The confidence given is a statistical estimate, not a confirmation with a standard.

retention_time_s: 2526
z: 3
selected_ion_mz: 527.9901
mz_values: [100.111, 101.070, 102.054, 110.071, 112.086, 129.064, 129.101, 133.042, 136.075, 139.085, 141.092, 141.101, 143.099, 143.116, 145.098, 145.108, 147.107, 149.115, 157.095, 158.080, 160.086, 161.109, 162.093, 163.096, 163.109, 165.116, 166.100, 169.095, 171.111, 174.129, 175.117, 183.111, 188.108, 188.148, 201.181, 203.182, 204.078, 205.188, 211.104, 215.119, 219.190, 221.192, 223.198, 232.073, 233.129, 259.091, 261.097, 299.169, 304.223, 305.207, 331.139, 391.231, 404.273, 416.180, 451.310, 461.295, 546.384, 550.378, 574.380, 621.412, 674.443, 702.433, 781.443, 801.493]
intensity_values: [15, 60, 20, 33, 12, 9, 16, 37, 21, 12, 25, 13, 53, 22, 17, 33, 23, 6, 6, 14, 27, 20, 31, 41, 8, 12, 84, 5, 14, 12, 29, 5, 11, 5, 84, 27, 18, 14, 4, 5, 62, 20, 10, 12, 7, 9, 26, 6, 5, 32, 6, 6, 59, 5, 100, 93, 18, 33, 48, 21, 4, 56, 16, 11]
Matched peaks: y1 451.310, y2 550.378, y3 621.412, y4 781.443, y4(2+) 391.231, b1 404.273, b2 461.295, b3 574.380, b4 702.433, b5 801.493, a3 546.384, a4 674.443, GLQ internal 299.169, VC(+57.02)A internal 331.139, immonium Q 101.070, immonium C(cam) 133.042, cleaved tag 305.207
What it could be:
1) (+304.21)-VGLQVC(+57.02)AVK(+304.21) (prob. 0.99)
PTMs: an iTRAQ 8-plex tag on the N-terminus, carbamidomethylation on C6 and an iTRAQ 8-plex tag on K9 | Chemical formula: C56[13C]14H124N18[15N]2O18S | Precursor mass error: -3.1 ppm | Intensity explained: 39% | Backbone bonds with an ion: 8 of 8 | Taxon: Drosophila melanogaster | Measured neutral mass: 1580.948 Da | Stretches of unproven order: none

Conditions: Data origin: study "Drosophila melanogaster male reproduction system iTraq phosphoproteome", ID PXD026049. organism=Drosophila melanogaster. Experimental condition: material: male reproductive system (testis, accessory gland, ejaculatory duct, ejaculatory bulb); extract: TiO2 phosphopeptide enrichment; mixed conditions: Wolbachia wMel-infected and uninfected males, 3 replicates each. Proteins were digested with trypsin. Fragment spectra were generated by HCD and measured on Q Exactive HF.